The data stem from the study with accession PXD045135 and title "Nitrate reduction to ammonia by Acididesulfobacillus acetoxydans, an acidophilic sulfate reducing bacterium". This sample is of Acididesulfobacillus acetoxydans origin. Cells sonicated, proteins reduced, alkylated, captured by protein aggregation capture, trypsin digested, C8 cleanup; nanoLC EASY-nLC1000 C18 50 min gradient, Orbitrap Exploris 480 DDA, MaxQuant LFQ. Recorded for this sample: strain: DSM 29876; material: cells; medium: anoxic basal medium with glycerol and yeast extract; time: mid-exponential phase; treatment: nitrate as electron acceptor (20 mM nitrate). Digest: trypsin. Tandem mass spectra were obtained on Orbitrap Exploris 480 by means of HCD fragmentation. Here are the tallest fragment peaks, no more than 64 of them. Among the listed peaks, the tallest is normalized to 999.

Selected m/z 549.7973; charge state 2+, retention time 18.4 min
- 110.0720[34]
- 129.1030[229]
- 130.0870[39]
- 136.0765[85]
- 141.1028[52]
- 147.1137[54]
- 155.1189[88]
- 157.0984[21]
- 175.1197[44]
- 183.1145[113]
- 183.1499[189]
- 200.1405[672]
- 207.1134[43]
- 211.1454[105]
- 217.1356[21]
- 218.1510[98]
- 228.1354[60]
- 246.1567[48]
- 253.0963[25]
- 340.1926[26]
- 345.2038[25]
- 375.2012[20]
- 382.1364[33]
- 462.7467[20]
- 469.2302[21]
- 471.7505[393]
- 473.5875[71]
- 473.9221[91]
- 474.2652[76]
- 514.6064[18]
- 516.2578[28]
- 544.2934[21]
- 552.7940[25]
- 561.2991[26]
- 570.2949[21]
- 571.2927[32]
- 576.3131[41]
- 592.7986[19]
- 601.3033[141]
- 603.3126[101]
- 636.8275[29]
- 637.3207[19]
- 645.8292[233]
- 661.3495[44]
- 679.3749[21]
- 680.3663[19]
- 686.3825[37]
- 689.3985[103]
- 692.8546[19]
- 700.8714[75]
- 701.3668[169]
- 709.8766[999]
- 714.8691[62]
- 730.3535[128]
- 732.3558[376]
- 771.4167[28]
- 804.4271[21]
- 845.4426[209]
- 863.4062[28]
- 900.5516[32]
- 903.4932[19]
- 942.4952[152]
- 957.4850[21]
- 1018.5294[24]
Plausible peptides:
#1 GVPLEEVEAR (prob. 99%)
Modified residues: none
Elemental formula: C47H79N13O17
Theoretical neutral mass: 1097.5717 Da
Error: +7.6 ppm
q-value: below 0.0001
Source protein: 50S ribosomal protein L30e-like (DEACI_0605, A0A8S0W6L9)
Species: Acididesulfobacillus acetoxydans
Peak assignments:
- 471.7505: y8 2+
- 732.3558: y6
- 129.1030: a2
- 845.4426: y7
- 942.4952: y8
- 603.3126: y5
- 474.2652: y4
- 246.1567: y2
- 175.1197: y1
- 157.0984: b2
- 469.2302: internal PLEE
- 375.2012: y3
- 462.7467: y8-H2O 2+
Looks chimeric with: NIPFRDVDISRDAK, charge 3, m/z 549.30; its peaks: y1 147.1137, y2 218.1510, b2 228.1354, y5 576.3131, y6 689.3985, y7 804.4271, y8 903.4932, b8 957.4850